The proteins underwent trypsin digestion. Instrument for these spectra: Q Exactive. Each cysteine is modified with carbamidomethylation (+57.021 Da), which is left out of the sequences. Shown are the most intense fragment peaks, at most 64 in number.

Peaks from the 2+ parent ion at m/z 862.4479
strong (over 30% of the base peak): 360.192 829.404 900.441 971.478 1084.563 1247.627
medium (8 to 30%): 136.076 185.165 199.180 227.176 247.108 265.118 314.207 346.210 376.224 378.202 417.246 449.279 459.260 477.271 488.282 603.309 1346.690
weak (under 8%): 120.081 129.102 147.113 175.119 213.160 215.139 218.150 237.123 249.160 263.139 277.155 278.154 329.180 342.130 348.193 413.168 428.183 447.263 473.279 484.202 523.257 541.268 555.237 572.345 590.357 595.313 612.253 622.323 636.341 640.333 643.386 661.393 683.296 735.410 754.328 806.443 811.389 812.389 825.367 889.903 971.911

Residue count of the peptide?
16 amino acid residues.

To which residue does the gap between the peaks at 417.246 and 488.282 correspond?
gap=71.036; residue=alanine (A); residue mass=71.037

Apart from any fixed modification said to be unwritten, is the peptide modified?
No modifications to list.

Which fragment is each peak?
y1 +K = 147.113, y2 +A = 218.150, y3 +Q = 346.210, y4 +A = 417.246, y5 +A = 488.282, y6 +D = 603.309, y8 +PE = 829.404, y9 +A = 900.441, y10 +A = 971.478, y11 +L = 1084.563, y12 +Y = 1247.627, y13 +V = 1346.690, b2 +YT = 265.118, b3 +L = 378.202, b4 +V = 477.271, b5 +Y = 640.333, y1-H2O = 129.102, y3-NH3 = 329.180, y8-H2O = 811.389, b2-H2O = 247.108, b3-H2O = 360.192, b4-H2O = 459.260, b5-H2O = 622.323, b6-H2O = 735.410, b7-H2O = 806.443, a2 = 237.123, a4 = 449.279, internal LV-CO = 185.165, internal LV = 213.160, internal TL = 215.139, internal YL-CO = 249.160, internal VY = 263.139, internal YL = 277.155, internal TLV = 314.207, internal PED = 342.130, internal YLA = 348.193, internal LVY = 376.224, internal APED = 413.168, internal VYLA = 447.263, internal PEDAA = 484.202, imm. Y = 136.076

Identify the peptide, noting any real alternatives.
* YTLVYLAAPEDAAQAK | firm

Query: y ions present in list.
y1, y2, y3, y4, y5, y6, y8, y9, y10, y11, y12 and y13.

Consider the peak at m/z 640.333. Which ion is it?
You are looking at b5 at m/z 640.333, which corresponds to the first 5 residues (YTLVY), charge 1+.

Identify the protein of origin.
Lactoylglutathione lyase (F7D13_04515, A0ABX6EGV7, Methylocystis rosea), residues 39 to 54; number of other genes with the same peptide: 1.

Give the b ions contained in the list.
b2, b3, b4 and b5.